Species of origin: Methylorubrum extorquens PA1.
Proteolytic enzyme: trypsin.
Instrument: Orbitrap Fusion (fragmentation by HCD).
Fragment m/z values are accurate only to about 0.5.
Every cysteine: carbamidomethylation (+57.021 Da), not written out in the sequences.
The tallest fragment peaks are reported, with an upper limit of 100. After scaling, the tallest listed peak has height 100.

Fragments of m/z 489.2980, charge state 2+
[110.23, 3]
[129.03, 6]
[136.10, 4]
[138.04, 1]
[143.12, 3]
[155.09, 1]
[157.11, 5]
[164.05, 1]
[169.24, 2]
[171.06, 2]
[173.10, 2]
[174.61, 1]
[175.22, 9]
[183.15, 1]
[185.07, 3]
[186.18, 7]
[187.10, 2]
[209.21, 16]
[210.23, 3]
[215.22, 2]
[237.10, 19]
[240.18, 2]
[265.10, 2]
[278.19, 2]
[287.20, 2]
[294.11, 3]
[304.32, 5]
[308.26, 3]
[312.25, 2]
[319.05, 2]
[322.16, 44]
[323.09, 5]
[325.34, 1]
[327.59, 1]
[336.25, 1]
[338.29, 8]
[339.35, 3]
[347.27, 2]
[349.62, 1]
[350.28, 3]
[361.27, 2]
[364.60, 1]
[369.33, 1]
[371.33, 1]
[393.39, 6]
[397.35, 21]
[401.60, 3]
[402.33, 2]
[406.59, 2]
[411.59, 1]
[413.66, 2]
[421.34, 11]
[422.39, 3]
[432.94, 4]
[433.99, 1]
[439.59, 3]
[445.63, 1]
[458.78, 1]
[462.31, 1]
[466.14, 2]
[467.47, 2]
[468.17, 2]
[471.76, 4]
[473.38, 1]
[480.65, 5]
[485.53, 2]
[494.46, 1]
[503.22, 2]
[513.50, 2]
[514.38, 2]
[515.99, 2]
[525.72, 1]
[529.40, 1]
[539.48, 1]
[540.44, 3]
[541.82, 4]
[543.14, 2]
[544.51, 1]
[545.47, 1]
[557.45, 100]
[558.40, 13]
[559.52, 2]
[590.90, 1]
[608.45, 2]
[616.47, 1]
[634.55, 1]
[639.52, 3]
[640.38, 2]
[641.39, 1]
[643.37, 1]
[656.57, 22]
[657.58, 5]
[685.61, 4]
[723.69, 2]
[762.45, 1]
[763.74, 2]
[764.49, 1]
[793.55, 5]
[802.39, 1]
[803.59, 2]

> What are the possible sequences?
LAHVPLTAR 99%

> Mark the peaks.
110.23 Imm-H, 175.22 y1, 304.32 b3-H2O, 322.16 b3, 397.35 y7^2, 421.34 b4, 422.39 b4 13C, 432.94 y8^2, 540.44 y5-NH3, 557.45 y5, 558.40 y5 13C, 639.52 y6-NH3, 656.57 y6, 657.58 y6 13C, 793.55 y7

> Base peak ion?
The peak at m/z 557.45 belongs to y5, i.e. the last 5 residues (PLTAR), charge 1+.

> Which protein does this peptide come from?
Phosphomethylpyrimidine synthase (thiC, A0AAX3WLL3), residues 322 to 330.

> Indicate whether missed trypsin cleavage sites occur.
None were missed.